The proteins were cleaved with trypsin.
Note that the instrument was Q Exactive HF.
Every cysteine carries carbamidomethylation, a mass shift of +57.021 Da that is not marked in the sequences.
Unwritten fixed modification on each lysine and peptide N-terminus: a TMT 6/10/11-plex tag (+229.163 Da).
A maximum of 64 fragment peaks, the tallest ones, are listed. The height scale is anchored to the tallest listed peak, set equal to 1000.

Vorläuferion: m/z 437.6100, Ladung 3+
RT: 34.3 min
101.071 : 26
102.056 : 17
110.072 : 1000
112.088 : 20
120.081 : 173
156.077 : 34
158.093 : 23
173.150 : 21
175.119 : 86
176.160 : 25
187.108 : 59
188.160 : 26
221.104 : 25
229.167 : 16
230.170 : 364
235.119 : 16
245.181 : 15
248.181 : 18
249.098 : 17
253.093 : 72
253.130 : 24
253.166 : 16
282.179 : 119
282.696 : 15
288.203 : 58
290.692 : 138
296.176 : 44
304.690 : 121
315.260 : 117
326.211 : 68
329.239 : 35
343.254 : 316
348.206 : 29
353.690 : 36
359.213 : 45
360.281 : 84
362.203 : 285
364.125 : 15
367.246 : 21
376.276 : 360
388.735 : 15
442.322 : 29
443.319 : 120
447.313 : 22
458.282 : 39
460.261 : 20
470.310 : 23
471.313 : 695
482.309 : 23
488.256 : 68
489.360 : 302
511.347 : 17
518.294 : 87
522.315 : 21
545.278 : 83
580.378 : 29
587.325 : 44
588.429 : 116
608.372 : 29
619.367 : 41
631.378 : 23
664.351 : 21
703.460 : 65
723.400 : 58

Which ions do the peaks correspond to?
376.276  y1
489.360  y2
245.181  y2++
588.429  y3
703.460  y4
343.254  b1
471.313  b2
608.372  b3
304.690  b3++
723.400  b4
362.203  b4++
296.176  b3-NH3++
353.690  b4-NH3++
315.260  a1
443.319  a2
580.378  a3
253.093  int. HD
101.071  imm. Q
110.072  imm. H
230.170  tag ion

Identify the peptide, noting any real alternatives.
LQHDVLK (0.90)

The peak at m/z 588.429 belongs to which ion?
m/z 588.429, ion y3, the last 3 residues (VLK), charge 1+.